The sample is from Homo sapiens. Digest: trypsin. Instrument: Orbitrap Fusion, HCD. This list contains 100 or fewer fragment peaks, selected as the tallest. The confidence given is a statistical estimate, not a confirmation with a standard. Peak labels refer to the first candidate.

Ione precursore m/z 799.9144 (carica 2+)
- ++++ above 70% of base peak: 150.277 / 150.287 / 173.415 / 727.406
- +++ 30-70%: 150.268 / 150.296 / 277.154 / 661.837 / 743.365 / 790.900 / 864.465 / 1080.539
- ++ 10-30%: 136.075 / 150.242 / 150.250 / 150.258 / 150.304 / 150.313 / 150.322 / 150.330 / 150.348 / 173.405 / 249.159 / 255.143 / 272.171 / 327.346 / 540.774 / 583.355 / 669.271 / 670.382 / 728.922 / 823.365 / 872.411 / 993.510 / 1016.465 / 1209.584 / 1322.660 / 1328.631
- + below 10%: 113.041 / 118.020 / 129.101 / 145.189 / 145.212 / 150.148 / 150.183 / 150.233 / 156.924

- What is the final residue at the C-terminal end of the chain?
  R (arginine).

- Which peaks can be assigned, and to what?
  y2 272.171; y5 583.355; y6 670.382; y7 727.406; y8 864.465; y9 993.510; y10 1080.539; y10^2+ 540.774; y11 1209.584; y12 1322.660; y12^2+ 661.837; y13^2+ 743.365; b2 277.154; b7 872.411; b9 1016.465; y2-NH3 255.143; a2 249.159; p-H2O^2+ 790.900; immonium Y 136.075

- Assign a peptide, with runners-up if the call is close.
  IYLESEHGSPLTPR
Probability: 99%

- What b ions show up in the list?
  b2, b7 and b9.

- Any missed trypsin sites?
  Missed cleavages: none.

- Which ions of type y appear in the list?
  y2, y5, y6, y7, y8, y9, y10, y11, y12 and y13.

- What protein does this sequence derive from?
  BCL11 transcription factor A (BCL11A, Q9H165), residues 197 to 210.